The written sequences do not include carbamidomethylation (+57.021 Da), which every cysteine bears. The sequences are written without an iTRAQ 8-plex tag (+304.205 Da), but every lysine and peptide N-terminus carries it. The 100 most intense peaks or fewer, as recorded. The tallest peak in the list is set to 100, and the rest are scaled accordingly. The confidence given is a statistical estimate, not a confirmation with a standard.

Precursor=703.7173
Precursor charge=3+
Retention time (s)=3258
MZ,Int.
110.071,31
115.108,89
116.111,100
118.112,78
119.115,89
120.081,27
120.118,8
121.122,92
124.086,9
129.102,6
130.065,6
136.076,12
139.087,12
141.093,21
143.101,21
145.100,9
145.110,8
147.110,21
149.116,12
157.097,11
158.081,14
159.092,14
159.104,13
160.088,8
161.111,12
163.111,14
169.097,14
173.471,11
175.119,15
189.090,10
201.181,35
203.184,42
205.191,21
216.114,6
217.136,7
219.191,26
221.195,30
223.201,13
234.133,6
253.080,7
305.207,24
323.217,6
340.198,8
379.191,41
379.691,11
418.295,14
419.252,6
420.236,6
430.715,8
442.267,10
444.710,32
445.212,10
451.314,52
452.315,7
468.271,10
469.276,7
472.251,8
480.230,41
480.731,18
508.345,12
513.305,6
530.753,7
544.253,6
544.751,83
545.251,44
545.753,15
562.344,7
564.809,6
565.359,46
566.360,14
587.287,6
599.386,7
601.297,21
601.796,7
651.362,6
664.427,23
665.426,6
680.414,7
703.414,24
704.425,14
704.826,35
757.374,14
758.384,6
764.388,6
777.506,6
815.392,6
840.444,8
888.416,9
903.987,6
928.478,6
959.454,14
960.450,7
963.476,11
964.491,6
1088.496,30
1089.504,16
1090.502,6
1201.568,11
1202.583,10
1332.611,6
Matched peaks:
116.111,reporter
121.122,reporter
119.115,reporter
115.108,reporter
544.751,b7++
118.112,reporter
451.314,y1
565.359,y3
545.251,b7++ iso1
480.230,b6++
379.191,b4++
444.710,b5++
110.071,imm(H)
1088.496,b7
664.427,y4
601.297,b8++
480.731,b6++ iso1
1089.504,b7 iso1
545.753,b7++ iso2
566.360,y3 iso1
959.454,b6
757.374,b4
508.345,y2
379.691,b4++ iso1
1201.568,b8
442.267,b1
445.212,int MAEL
888.416,b5
120.118,reporter
960.450,b6 iso1
601.796,b8++ iso1
452.315,y1 iso1
777.506,y5
513.305,b2
1090.502,b7 iso2
1332.611,b9
665.426,y4 iso1
758.384,b4 iso1
Match: HAEDMAELMIVGGK
Probability: 99%
Formula: C77[13C]14H153N23[15N]2O27S2 | Precursor mass error: +3.8 ppm | Intensity explained: 59% | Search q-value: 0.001 | Measured neutral mass: 2108.130 Da

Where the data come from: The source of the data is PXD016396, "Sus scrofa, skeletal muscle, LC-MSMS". Species of origin: Sus scrofa domesticus. Experimental condition: run type: fraction series; strain: Duroc x Landrace x Large White crossbred; material: longissimus dorsi skeletal muscle; multiplexed diets: control (1.31% lysine), lysine deficiency (0.83% lysine), lysine rescue, pooled reference; fraction: 12. Protease: trypsin. Tandem mass spectra were obtained on Orbitrap Fusion by means of HCD fragmentation.